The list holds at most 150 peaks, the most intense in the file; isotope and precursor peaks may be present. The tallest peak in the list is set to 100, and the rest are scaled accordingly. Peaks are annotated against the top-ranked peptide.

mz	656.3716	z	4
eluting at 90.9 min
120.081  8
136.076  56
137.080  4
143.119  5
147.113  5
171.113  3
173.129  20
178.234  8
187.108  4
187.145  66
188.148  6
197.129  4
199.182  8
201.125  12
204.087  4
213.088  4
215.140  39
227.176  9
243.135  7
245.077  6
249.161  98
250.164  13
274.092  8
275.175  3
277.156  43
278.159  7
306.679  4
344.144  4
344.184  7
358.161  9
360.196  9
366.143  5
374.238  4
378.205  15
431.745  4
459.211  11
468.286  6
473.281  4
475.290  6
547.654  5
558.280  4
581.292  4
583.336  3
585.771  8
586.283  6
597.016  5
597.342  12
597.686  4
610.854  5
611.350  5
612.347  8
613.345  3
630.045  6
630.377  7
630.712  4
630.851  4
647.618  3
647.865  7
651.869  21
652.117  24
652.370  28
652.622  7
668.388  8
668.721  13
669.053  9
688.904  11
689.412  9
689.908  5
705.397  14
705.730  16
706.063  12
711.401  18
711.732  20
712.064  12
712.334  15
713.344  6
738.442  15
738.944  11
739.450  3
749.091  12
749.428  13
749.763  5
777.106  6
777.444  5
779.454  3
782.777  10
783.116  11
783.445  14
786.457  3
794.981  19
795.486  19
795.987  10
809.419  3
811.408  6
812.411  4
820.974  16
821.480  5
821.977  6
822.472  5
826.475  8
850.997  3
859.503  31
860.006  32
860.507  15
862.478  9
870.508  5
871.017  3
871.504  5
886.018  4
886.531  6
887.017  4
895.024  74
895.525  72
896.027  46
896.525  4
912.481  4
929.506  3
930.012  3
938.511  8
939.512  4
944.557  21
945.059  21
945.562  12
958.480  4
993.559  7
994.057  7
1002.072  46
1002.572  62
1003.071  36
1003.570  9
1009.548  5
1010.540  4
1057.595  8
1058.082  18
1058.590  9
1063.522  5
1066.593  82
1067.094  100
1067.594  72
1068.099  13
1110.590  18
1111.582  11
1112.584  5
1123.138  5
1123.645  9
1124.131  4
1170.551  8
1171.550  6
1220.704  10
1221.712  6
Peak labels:
136.076 immonium Y
137.080 immonium Y iso1
143.119 int VA-CO
147.113 y1
171.113 int VA
187.145 int LT-CO
188.148 int LT-CO iso1
197.129 int LT-H2O
215.140 int LT
243.135 int LE
245.077 int ED
249.161 a2
250.164 a2 iso1
275.175 y2
277.156 b2
278.159 b2 iso1
306.679 y5^2+
344.144 int EDV
344.184 int TLE
358.161 int LED
360.196 b3-H2O
374.238 y3
378.205 b3
459.211 int TLED
473.281 b4-H2O
475.290 y4
597.016 y16^3+
610.854 y11^2+
611.350 y11^2+ iso1
612.347 y5
613.345 y5 iso1
630.045 y17^3+
630.377 y17^3+ iso1
630.712 y17^3+ iso2
651.869 precursor-H2O^4+
652.117 precursor-NH3^4+
652.370 precursor-NH3^4+ iso1
652.622 precursor-NH3^4+ iso2
668.388 y18^3+
668.721 y18^3+ iso1
669.053 y18^3+ iso2
688.904 y12^2+
689.412 y12^2+ iso1
689.908 y12^2+ iso2
711.401 y19^3+
711.732 y19^3+ iso1
712.064 y19^3+ iso2
738.442 y13^2+
738.944 y13^2+ iso1
739.450 y13^2+ iso2
749.091 y20^3+
749.428 y20^3+ iso1
749.763 y20^3+ iso2
782.777 y21^3+
783.116 y21^3+ iso1
783.445 y21^3+ iso2
786.457 y14-NH3^2+
794.981 y14^2+
795.486 y14^2+ iso1
795.987 y14^2+ iso2
826.475 y7
850.997 y15-NH3^2+
859.503 y15^2+
860.006 y15^2+ iso1
860.507 y15^2+ iso2
886.018 y16-H2O^2+
895.024 y16^2+
895.525 y16^2+ iso1
896.027 y16^2+ iso2
896.525 y16^2+ iso3
944.557 y17^2+
945.059 y17^2+ iso1
945.562 y17^2+ iso2
993.559 y18-NH3^2+
994.057 y18-NH3^2+ iso1
1002.072 y18^2+
1002.572 y18^2+ iso1
1003.071 y18^2+ iso2
1003.570 y18^2+ iso3
1057.595 y19-H2O^2+
1058.082 y19-NH3^2+
1058.590 y19-NH3^2+ iso1
1066.593 y19^2+
1067.094 y19^2+ iso1
1067.594 y19^2+ iso2
1068.099 y19^2+ iso3
1123.138 y20^2+
1123.645 y10
1220.704 y11
1221.712 y11 iso1
What it could be:
1) YLTLEDVAELVRPSPLTLHTVQK (confidence 99%)
PTMs: none | Error: +5.5 ppm | Bond coverage: 18 of 22 | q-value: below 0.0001 | Residues the ladder does not order: Y1-L2, S14-L16, T17-L18
Further peaks fit a co-eluting peptide: SLPASLVEPDFVMTDFAK (3+), giving b2 201.125, y5 581.292, y6 712.334, y7 811.408, y8 958.480, y10 1170.551

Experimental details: Proteolysis: trypsin. Acquired on Orbitrap Fusion Lumos with HCD.